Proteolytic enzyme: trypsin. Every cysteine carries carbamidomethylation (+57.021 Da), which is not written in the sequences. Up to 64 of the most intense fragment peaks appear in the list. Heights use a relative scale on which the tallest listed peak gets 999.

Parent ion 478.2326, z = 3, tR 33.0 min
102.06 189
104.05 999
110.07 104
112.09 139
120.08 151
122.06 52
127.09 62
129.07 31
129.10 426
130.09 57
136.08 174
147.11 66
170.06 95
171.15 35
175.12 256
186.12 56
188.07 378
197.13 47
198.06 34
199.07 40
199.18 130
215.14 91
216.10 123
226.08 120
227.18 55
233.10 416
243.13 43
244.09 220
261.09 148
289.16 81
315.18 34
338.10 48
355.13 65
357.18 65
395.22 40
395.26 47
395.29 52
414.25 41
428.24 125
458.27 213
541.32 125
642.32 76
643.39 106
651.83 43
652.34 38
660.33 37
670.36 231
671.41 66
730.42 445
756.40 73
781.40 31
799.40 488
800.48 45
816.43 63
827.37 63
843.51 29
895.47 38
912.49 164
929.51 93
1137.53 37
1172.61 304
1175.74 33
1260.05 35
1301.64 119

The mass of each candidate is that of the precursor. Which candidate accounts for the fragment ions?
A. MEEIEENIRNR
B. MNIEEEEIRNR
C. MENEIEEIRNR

Candidate C. Matched b and y ion counts: 5 for A, 4 for B and 7 for C.

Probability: 0.99
Explained peaks: 102.06 (imm(E)), 104.05 (imm(M)), 112.09 (imm(R-NH3)), 175.12 (y1), 215.14 (int. EI-CO), 216.10 (int. EN-CO), 226.08 (int. EN-H2O), 233.10 (a2), 243.13 (int. EI), 244.09 (int. EN), 261.09 (b2), 289.16 (y2), 357.18 (int. NEI), 428.24 (y3-NH3), 541.32 (y4-NH3), 642.32 (y10-H2O++), 670.36 (y5-NH3), 799.40 (y6-NH3), 816.43 (y6), 912.49 (y7-NH3), 929.51 (y7), 1172.61 (y9), 1301.64 (y10)